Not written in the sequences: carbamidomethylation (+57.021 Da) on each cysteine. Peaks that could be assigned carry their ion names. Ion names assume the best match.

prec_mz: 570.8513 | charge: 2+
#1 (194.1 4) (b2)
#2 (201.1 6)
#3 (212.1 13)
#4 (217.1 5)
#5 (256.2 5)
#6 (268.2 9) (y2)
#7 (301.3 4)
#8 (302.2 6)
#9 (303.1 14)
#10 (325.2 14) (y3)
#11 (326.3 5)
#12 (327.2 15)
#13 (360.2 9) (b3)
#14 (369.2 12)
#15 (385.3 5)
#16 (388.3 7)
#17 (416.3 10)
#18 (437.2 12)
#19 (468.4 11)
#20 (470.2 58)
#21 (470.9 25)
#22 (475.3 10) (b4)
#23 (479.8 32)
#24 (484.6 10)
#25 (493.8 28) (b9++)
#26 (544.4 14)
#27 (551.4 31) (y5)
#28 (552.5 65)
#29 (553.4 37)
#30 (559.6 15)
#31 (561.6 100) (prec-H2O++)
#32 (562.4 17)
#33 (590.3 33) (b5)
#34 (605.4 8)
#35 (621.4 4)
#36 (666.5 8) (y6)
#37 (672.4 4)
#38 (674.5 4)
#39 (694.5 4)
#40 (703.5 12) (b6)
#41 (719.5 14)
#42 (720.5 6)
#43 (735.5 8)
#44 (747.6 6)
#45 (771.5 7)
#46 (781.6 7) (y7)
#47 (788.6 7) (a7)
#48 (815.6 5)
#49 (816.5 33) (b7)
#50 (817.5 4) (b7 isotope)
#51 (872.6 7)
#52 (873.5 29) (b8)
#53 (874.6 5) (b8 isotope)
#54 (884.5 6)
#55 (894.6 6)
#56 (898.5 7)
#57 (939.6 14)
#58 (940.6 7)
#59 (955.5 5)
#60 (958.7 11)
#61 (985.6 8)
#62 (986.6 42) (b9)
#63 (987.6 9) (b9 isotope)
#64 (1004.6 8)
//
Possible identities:
1. GK[Label:13C(6)15N(2)]R[Label:13C(6)15N(4)]DDLLGLK[Label:13C(6)15N(2)]: confident
Elemental formula: C30[13C]18H87N7[15N]8O15; Calculated mass: 1139.6873 Da; Error: +0.7 ppm; Share of listed intensity explained: 42%; Bonds covered: 8 of 9

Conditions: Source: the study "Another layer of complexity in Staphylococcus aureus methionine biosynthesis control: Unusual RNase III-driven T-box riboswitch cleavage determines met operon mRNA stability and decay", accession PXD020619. Organism: Staphylococcus aureus subsp. aureus str. Newman. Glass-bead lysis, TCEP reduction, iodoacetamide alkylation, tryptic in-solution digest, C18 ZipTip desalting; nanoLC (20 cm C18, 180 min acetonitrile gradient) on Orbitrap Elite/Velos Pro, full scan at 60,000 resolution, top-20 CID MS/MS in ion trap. Sample conditions: strain: Newman; material: cells; medium: chemically defined medium without methionine; treatment: methionine addition after methionine deprivation; dose: 10 mM methionine. Proteins were subjected to digestion with trypsin. Expect fragment mass errors of up to 0.5 m/z.